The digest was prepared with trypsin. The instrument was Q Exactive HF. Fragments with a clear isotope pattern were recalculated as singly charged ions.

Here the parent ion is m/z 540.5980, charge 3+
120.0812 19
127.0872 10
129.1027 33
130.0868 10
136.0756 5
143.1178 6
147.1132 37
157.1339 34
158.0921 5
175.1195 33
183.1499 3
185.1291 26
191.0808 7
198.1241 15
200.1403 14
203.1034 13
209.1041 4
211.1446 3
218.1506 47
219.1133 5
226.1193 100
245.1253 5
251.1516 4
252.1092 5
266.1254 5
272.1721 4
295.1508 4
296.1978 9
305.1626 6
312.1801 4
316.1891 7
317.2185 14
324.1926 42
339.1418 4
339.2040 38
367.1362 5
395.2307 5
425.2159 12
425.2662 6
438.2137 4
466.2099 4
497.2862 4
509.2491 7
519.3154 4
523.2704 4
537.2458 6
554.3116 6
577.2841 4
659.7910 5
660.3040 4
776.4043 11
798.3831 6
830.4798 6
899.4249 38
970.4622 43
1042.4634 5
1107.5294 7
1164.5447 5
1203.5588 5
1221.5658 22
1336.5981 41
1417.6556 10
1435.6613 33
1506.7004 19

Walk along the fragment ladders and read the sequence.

Precursor m/z 540.5980, charge 3+, neutral mass 1618.772 Da.

y ions: C-terminus first, starting mass water plus a proton (19.018):
y1 175.1195: +156.1017 = R
y2 312.1801: +137.0606 = H
y3 425.2662: +113.0861 = L/I
y4 554.3116: +129.0454 = E
y6 798.3831: +244.0715 = perhaps D + E, or M(+15.99) + P (order unknown)
y7 899.4249: +101.0418 = T
y8 970.4622: +71.0373 = A
y9 1107.5294: +137.0672 = H
y10 1164.5447: +57.0153 = G
y11 1221.5658: +57.0211 = G
y12 1336.5981: +115.0323 = D
y13 1435.6613: +99.0632 = V
y14 1506.7004: +71.0391 = A
Step from the last y ion to MH+: 113.08 = L/I

Together the steps give LAVDGGHAT(244.0715 Da)ELHR, with each open stretch written as its mass. I and L are not distinguished.

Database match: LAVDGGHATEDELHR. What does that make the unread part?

244.0715 = ED (calculated 244.070)
Peptide mass: 1618.770 Da (calculated).

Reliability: 0.99
Ion assignments: 175.1195 y1; 312.1801 y2; 425.2662 y3; 554.3116 y4; 798.3831 y6; 899.4249 y7; 970.4622 y8; 1107.5294 y9; 1164.5447 y10; 1221.5658 y11; 1336.5981 y12; 1435.6613 y13; 1506.7004 y14; 185.1291 b2; 158.0921 y1-NH3; 295.1508 y2-NH3; 1203.5588 y11-H2O; 659.7910 y12-H2O++; 1417.6556 y13-H2O; 157.1339 a2; 252.1092 int GGH; 266.1254 int GHA; 367.1362 int DGGH